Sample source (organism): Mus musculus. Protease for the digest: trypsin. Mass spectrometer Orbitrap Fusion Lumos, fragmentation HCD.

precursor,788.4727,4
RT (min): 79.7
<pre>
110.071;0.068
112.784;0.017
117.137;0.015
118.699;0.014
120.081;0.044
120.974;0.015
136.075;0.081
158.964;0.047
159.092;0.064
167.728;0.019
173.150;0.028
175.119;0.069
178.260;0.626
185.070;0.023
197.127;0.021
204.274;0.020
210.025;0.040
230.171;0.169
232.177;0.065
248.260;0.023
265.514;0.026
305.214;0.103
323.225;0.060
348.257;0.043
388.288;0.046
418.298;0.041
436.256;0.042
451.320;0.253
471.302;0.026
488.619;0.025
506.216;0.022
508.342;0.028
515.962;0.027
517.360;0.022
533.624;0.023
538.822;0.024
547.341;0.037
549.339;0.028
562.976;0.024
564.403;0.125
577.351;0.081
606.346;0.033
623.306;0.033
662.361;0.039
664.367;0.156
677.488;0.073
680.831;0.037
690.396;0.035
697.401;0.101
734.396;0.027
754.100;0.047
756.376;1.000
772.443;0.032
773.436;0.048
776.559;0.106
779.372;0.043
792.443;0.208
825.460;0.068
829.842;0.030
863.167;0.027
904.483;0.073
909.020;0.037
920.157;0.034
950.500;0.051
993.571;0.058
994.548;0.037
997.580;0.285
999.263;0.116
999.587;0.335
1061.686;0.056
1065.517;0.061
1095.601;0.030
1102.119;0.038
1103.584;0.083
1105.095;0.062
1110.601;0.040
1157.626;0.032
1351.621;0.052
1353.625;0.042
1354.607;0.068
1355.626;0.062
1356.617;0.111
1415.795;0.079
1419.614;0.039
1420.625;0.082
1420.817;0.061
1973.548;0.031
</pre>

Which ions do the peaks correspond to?
136.075 = Y immonium, 305.214 = tag ion, 436.256 = b1, 451.320 = y1, 549.339 = b2, 564.403 = y2, 577.351 = b5++, 664.367 = b3, 677.488 = y3, 690.396 = b7++, 697.401 = b10+++, 754.100 = b12+++, 776.559 = y4, 792.443 = b13+++, 825.460 = b14+++, 829.842 = y14+++, 863.167 = b15+++, 999.587 = y12++, 1061.686 = y7

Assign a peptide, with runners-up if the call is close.
[+304.2071]-MIDGK[+304.2071]PEYK[+304.2071]N[+0.9840]GLDVLLK[+304.2071]
Match confidence: 95%

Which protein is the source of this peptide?
Mitochondrial 2-oxoglutarate/malate carrier protein (Slc25a11, Q9CR62), residues 252 to 268.

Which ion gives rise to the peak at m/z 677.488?
The m/z 677.488 peak is y3, meaning the last 3 residues (LLK), charge 1+.